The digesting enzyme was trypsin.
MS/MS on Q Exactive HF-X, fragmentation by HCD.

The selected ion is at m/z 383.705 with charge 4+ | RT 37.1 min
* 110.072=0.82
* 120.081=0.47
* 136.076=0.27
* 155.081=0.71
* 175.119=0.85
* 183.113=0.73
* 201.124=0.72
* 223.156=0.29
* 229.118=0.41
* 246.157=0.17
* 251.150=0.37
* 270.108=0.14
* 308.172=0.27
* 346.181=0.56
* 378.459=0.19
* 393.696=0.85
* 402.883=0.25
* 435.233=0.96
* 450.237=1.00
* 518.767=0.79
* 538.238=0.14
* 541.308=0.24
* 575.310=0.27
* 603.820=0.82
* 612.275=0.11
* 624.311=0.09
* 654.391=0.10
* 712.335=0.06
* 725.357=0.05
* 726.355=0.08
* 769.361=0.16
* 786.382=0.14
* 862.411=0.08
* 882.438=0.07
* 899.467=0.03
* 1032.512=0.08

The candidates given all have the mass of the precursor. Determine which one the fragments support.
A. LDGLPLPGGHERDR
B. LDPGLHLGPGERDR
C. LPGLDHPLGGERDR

It's B: LDPGLHLGPGERDR. Matched b and y ions: 7 for A, 12 for B and 5 for C.

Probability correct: 99%
Fragment matches: {"immonium H": 110.072, "int. PG": 155.081, "y1": 175.119, "a2": 201.124, "int. LH-CO": 223.156, "b2": 229.118, "int. LH": 251.150, "int. DPG": 270.108, "int. GLH": 308.172, "y9 3+": 346.181, "y7 2+": 393.696, "y11 3+": 402.883, "y12 3+": 435.233, "y8 2+": 450.237, "y9 2+": 518.767, "y10 2+": 575.310, "y11 2+": 603.820, "y6-NH3": 712.335, "y7-NH3": 769.361, "y7": 786.382, "y8-NH3": 882.438, "y8": 899.467}